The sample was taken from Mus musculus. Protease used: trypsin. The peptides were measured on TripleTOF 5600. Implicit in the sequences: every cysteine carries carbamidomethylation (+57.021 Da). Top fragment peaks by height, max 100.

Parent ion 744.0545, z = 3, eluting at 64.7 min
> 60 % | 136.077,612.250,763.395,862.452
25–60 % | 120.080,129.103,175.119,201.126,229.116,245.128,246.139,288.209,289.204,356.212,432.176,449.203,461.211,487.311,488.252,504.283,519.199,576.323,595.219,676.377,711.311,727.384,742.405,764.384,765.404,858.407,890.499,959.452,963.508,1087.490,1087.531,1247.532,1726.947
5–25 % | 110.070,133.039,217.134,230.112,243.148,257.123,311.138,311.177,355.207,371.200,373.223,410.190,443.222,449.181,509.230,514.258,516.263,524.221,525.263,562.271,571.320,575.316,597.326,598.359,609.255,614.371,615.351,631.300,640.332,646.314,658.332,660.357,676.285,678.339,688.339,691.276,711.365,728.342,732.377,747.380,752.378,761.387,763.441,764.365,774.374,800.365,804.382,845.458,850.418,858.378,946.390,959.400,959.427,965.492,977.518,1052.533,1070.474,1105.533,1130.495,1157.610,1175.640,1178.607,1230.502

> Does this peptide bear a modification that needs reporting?
No reportable modification.

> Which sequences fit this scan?
KPFLQQFYSQTVSTASELR
Posterior probability: 0.99

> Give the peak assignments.
175.119 -> y1 | 504.283 -> y4 | 575.316 -> y5 | 763.395 -> y7 | 862.452 -> y8 | 963.508 -> y9 | 1178.607 -> y11 | 373.223 -> b3 | 614.371 -> b5 | 355.207 -> b3-H2O | 120.080 -> immonium F | 136.077 -> immonium Y

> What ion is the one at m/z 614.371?
The ion b5 accounts for m/z 614.371: the first 5 residues (KPFLQ), charge 1+.

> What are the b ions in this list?
b3 and b5.